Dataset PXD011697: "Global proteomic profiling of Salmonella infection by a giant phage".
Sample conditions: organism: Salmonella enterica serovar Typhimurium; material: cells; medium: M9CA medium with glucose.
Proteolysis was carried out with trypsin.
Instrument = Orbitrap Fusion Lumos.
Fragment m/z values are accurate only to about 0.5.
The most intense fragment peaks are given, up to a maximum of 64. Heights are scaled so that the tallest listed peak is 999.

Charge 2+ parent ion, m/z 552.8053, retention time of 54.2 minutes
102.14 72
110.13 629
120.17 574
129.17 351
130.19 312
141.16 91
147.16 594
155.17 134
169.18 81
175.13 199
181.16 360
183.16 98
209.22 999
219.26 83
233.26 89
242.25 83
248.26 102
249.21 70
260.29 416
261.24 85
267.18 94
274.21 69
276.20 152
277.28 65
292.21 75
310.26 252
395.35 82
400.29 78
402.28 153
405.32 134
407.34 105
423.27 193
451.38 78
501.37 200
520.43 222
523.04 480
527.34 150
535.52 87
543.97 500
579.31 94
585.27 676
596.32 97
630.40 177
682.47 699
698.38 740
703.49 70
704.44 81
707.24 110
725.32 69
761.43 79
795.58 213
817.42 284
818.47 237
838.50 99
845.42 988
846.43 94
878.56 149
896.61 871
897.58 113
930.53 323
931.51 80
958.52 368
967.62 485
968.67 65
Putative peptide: (+26.02)-REGTDLFLK, probability 0.50; alternatively something else, probability 0.50
Peaks accounted for:
immonium F: 120.17
y1-H2O: 129.17
y1: 147.16
a1: 155.17
b1: 183.16
y2-H2O: 242.25
y2: 260.29
y3: 407.34
b7++: 423.27
y4: 520.43
prec-H2O++: 543.97
b5: 585.27
b6: 698.38
a7: 817.42
b7: 845.42
b7 M+1: 846.43
b8: 958.52